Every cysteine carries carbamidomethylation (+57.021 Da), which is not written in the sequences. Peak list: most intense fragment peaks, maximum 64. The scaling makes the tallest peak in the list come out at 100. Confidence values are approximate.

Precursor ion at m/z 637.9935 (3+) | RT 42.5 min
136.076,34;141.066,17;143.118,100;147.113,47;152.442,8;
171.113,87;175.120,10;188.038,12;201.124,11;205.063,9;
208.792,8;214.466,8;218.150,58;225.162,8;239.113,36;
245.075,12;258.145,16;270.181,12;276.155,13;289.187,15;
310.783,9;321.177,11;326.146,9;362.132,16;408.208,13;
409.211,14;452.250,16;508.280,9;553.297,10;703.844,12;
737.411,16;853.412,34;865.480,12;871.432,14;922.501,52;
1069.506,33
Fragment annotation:
m/z 147.11: y1
m/z 218.15: y2
m/z 289.19: y3
m/z 452.25: y4
m/z 553.30: y5
m/z 737.41: y7
m/z 865.48: y8
m/z 922.50: y9
m/z 871.43: y17++
m/z 171.11: b2
m/z 270.18: b3
m/z 853.41: b9
m/z 201.12: y2-NH3
m/z 143.12: a2
m/z 239.11: int(TH)
m/z 326.15: int(THS)
m/z 136.08: imm Y
Suggested sequence: AVVTHSSGNHGQALTYAAK
Certainty: very strong, 99%
Mods: none | Formula: C82H130N26O27 | Theoretical neutral mass: 1910.9599 Da | Error: -0.6 ppm | Matched intensity: 70% | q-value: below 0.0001 | Source protein: Serine racemase (Srr, Q9QZX7) | Protein positions: 78-96

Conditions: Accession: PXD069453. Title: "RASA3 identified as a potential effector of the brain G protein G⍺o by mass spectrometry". This sample is of Mus musculus origin. Sample details: material: whole brain lysate immunoprecipitate; treatment: control IgG IP; extract: gel plug in-gel tryptic digest. Enzyme used for proteolysis: trypsin. Which instrument and fragmentation? Q Exactive Plus and HCD.